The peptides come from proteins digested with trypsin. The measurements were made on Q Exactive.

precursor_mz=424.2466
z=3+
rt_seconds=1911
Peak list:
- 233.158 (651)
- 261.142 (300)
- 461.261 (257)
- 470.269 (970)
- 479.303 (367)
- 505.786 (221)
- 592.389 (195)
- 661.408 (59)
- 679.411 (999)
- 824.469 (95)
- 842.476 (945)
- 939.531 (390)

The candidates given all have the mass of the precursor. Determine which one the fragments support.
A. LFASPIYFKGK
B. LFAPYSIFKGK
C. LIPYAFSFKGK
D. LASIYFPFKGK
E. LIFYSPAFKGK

B, peptide LFAPYSIFKGK. Number of matched b and y ions: 4 for A, 7 for B, 1 for C, 1 for D and 1 for E.

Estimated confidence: 99%
Marked peaks: [(461.261, "y8-18^2"), (470.269, "y8^2"), (479.303, "y4"), (505.786, "y9^2"), (592.389, "y5"), (661.408, "y6-18"), (679.411, "y6"), (824.469, "y7-18"), (842.476, "y7"), (939.531, "y8")]